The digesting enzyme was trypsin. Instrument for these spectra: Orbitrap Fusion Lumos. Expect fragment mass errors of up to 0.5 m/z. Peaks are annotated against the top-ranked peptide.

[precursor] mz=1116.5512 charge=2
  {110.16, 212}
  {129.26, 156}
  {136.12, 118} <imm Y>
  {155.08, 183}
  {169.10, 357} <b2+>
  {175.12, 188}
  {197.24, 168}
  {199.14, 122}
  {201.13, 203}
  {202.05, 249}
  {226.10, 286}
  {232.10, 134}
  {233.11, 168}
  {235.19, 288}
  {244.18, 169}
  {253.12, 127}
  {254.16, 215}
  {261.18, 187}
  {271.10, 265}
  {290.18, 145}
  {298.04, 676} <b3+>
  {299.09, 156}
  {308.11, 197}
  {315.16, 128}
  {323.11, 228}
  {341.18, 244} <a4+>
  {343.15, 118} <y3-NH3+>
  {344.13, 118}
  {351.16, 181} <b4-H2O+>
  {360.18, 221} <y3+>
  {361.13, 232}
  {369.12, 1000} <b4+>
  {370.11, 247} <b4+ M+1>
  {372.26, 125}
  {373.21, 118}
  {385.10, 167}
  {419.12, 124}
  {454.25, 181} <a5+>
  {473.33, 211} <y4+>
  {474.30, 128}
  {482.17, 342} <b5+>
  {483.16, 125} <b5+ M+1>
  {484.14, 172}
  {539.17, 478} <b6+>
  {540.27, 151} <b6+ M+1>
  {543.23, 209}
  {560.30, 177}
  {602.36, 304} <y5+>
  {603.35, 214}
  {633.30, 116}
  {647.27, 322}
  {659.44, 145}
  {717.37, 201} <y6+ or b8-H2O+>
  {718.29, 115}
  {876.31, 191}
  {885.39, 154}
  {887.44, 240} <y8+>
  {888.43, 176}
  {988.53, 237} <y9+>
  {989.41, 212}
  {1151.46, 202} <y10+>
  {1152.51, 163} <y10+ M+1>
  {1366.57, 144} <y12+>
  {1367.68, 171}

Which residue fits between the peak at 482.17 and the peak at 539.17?
That is a gap of 57.00, so it matches glycine (G) (residue mass 57.02).

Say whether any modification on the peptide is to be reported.
Yes (cyclisation to pyroglutamate on the N-terminus).

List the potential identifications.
{"[-17.0265]-QGEALGPVMSQYTGIDEIGRK": "secure, 99%"}

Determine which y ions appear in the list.
y3, y4, y5, y8, y9, y10 and y12.

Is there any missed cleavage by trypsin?
1, on the C-terminal side of R20.

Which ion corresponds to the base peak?
The peak at m/z 369.12 is the ion b4+, which here means the first 4 residues (QGEA), charge 1+.